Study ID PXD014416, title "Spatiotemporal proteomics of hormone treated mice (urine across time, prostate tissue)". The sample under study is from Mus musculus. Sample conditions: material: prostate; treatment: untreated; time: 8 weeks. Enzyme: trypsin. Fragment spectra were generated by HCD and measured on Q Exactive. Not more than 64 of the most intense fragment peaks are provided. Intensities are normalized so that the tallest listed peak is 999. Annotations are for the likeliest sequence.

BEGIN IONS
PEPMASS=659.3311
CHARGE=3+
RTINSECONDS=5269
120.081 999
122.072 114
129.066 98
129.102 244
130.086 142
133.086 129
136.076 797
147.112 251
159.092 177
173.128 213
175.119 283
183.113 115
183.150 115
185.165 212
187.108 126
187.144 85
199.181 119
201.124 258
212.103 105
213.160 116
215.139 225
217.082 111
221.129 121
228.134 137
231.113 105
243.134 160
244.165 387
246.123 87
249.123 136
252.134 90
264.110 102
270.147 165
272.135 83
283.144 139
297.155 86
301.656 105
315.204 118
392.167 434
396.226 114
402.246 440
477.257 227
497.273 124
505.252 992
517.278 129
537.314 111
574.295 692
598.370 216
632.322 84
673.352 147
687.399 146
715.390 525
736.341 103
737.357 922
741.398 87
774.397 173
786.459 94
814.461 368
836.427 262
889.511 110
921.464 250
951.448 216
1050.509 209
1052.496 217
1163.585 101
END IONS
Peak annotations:
- y1 +R, 175.119
- y3 +IN, 402.246
- y4 +D, 517.278
- y5 +G, 574.295
- y6 +Y, 737.357
- y7 +V, 836.427
- y8 +D, 951.448
- y9 +T, 1052.496
- b2 +VT, 201.124
- y2-NH3, 272.135
- b2-H2O, 183.113
- b3-H2O, 270.147
- b6-H2O, 497.273
- a2, 173.128
- int. AG, 129.066
- int. SV, 187.108
- int. TD, 217.082
- int. FT-CO, 221.129
- int. IN, 228.134
- int. FT-H2O, 231.113
- int. FT, 249.123
- imm F, 120.081
- imm Y, 136.076
Best hit: VTSVAGVYFTDVYGDINR
Est. probability: 99%
Modifications: none
Monoisotopic mass: 1974.9687 Da
Share of listed intensity explained: 46%
Cleavages seen: 9 of 17
Source protein: TRPM8 channel-associated factor 2 (Tcaf2, Q921K8)
Species: Mus musculus
Precursor neutral mass: 1974.971 Da